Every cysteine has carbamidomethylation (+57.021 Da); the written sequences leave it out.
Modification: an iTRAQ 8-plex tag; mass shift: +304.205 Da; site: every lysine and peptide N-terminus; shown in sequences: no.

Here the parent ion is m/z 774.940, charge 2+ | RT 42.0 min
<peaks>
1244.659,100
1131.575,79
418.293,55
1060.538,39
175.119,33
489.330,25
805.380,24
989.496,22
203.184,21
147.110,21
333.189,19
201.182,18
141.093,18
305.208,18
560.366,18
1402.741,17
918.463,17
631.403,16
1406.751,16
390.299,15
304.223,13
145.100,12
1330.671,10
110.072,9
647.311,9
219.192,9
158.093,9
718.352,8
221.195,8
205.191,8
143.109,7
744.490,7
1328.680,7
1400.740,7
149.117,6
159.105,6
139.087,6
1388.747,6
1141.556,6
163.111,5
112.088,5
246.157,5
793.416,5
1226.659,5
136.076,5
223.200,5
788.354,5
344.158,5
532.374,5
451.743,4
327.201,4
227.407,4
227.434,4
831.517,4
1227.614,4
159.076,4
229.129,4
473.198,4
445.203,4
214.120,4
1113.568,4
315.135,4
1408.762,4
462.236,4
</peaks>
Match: LAAALSAGQESAR
Assignment confidence: 0.90
Modified residues: only the fixed ones
Formula: C58[13C]7H113N20[15N]O22
Calculated monoisotopic mass: 1547.8574 Da
Intensity explained: 53%
Bond coverage: 11 of 12
Taxon: Capra hircus
Observed mass: 1547.865 Da
Residues the ladder does not order: G8-Q9
Assignments:
175.119	y1
246.157	y2
333.189	y3
462.236	y4
647.311	y6
718.352	y7
805.380	y8
918.463	y9
989.496	y10
1060.538	y11
1131.575	y12
418.293	b1
489.330	b2
560.366	b3
631.403	b4
744.490	b5
831.517	b6
158.093	y1-17
229.129	y2-17
445.203	y4-17
788.354	y8-17
1113.568	y12-18
390.299	a1
532.374	a3
159.076	int(SA)
214.120	int(AAA)
327.201	int(AAAL)
344.158	int(SAGQ)
112.088	immonium R-17

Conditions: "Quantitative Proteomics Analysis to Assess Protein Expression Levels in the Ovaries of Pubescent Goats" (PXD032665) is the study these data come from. The material is from Capra hircus. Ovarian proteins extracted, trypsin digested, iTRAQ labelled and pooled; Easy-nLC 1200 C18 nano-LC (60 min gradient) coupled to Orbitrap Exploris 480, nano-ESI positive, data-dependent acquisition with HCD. Recorded for this sample: strain: Anhui white goat; material: ovary; itraq mix: prepubertal and pubertal ovaries. The digestion used trypsin.